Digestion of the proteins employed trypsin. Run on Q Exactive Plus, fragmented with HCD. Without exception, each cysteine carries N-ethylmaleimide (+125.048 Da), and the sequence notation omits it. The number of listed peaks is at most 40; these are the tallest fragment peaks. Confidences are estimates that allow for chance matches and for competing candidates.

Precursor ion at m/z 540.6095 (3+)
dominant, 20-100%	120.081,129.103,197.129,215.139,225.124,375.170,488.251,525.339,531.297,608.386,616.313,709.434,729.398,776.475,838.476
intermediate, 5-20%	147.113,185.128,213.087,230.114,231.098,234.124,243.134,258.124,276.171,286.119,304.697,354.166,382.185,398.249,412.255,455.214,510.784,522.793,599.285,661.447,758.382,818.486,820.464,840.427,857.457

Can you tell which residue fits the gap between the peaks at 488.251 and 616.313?
Peak-to-peak difference 128.062; matches glutamine (Q), residue mass 128.059.

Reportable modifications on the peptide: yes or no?
Negative.

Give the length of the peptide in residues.
12 residues long.

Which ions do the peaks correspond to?
147.113  y(1) +K
375.170  y(2) +C
488.251  y(3) +L
616.313  y(4) +Q
729.398  y(5) +L
857.457  y(6) +Q
276.171  b(2) +FK
382.185  b(6)^2+
129.103  y(1)-18
599.285  y(4)-17
840.427  y(6)-17
120.081  imm F

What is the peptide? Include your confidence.
FKTQEEQLQLCK
Probability: 0.99